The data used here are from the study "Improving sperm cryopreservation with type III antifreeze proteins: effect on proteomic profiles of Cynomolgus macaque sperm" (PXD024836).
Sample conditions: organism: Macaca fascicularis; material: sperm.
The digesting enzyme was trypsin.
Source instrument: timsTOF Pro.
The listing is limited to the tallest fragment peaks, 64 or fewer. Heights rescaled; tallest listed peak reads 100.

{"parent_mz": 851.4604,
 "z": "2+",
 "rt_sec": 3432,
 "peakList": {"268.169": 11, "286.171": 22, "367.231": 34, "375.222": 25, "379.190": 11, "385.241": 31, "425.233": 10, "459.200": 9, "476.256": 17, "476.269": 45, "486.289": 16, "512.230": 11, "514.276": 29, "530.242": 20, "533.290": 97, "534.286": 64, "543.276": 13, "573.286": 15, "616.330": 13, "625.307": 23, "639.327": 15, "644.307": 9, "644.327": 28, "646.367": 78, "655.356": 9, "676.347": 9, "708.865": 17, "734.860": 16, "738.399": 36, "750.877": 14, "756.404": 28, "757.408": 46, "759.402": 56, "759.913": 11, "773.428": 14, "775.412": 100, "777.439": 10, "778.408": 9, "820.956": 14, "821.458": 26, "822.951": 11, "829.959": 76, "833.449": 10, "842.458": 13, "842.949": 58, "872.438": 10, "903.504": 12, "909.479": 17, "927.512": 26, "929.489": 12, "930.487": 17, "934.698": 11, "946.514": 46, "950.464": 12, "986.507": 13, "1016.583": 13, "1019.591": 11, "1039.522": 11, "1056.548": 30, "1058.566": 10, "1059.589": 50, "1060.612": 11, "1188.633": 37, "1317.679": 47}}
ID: LATVEELK[+43.0058]EIGTEVK, 90%
PTMs: carbamylation on K8
Elemental formula: C74H128N18O27
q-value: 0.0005
Neutral mass: 1700.906 Da
Interpreted peaks: [(268.169, "b3-H2O"), (286.171, "b3"), (367.231, "b4-H2O"), (375.222, "y3"), (385.241, "b4"), (476.269, "y4"), (486.289, "a5"), (514.276, "b5"), (533.290, "y5"), (543.276, "internal EELK[+43.0058]"), (625.307, "b6-H2O"), (646.367, "y6"), (655.356, "b12-H2O++"), (708.865, "y12++"), (738.399, "b7-H2O"), (750.877, "y13-NH3++"), (756.404, "b7"), (757.408, "y7-H2O"), (759.402, "y13++"), (775.412, "y7"), (778.408, "b14++"), (842.458, "p-H2O++"), (842.949, "p-NH3++"), (909.479, "b8-H2O"), (927.512, "b8"), (929.489, "y8-NH3"), (946.514, "y8"), (1039.522, "b9-NH3"), (1056.548, "b9"), (1059.589, "y9"), (1188.633, "y10"), (1317.679, "y11")]